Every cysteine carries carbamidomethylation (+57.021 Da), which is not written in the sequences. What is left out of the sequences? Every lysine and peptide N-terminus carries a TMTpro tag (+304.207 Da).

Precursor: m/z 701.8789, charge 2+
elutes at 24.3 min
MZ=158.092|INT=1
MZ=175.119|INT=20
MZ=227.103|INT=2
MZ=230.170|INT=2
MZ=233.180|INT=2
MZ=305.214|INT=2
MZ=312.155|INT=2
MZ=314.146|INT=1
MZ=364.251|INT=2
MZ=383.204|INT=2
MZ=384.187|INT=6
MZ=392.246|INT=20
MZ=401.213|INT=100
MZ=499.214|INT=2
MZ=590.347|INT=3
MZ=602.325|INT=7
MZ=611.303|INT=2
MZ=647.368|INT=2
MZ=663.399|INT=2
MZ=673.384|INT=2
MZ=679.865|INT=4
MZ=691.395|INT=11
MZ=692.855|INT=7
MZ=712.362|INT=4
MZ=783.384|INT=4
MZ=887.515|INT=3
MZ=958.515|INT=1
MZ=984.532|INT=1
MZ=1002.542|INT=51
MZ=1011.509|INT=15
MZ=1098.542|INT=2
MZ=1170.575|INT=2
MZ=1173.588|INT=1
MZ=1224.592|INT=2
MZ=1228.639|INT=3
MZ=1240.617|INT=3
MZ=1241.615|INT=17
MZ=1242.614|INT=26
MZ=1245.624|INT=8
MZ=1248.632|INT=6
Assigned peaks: 175.119 is y1 +R, 401.213 is y3 +PE, 712.362 is y6 +PVD, 1011.509 is y9 +PTT, 392.246 is b1 +S, 590.347 is b3 +PT, 691.395 is b4 +T, 887.515 is b6 +PV, 1002.542 is b7 +D, 1228.639 is b9 +PE, 158.092 is y1-NH3, 383.204 is y3-H2O, 384.187 is y3-NH3, 499.214 is y4-NH3, 673.384 is b4-H2O, 984.532 is b7-H2O, 364.251 is a1, 663.399 is a4, 227.103 is int(PE), 312.155 is int(PVD), 611.303 is int(PTTPVD), 305.214 is tag ion
First choice: SPTTPVDPER (99%)
Calculated monoisotopic mass: 1401.7424 Da; Matched intensity: 73%; Backbone bonds with an ion: 6 of 9; Protein's organism: Mus musculus; Measured neutral mass: 1401.743 Da; Order taken from the database: P2-T3, P5-V6, P8-E9

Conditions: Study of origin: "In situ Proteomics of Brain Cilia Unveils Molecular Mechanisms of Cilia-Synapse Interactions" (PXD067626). The sample was prepared from Mus musculus. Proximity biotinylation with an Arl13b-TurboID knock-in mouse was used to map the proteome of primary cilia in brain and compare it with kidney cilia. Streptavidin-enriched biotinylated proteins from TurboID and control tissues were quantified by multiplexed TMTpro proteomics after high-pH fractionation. Experimental condition: extract: streptavidin-enriched biotinylated proteins; fraction: fraction 2. The peptides come from proteins digested with trypsin. Fragmentation used: HCD.